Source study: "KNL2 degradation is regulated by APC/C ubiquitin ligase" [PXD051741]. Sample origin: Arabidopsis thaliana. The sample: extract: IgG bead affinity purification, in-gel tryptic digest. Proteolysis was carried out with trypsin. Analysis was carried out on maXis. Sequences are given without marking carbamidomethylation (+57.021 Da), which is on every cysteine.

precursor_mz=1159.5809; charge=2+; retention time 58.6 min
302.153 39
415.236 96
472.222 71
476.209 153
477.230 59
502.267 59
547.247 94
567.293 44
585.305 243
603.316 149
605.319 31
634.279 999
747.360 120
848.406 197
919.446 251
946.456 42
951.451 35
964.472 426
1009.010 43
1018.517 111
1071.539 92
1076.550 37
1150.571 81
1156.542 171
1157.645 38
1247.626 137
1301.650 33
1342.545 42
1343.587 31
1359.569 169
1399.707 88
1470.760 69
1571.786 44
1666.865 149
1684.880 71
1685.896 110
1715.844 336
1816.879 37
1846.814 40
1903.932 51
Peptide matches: {"AVMISTPEEITQVATISAN(deam)GER": 0.90}
Precursor error: +0.0 ppm; Cleavages seen: 12 of 21; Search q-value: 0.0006; Observed mass: 2317.147 Da
What each peak is:
ion	m/z
b_3	302.153
b_4	415.236
y_4	476.209
b_5	502.267
y_5	547.247
b_6-H2O	585.305
b_6	603.316
y_6	634.279
y_7	747.360
y_8	848.406
y_9	919.446
y_19++	1009.010
y_10	1018.517
b_10	1071.539
p-H2O++	1150.571
y_12	1247.626
b_13	1399.707
b_14	1470.760
b_15	1571.786
b_16-H2O	1666.865
b_16	1684.880
b_16 isotope	1685.896
y_16	1715.844
y_17	1816.879
y_18	1903.932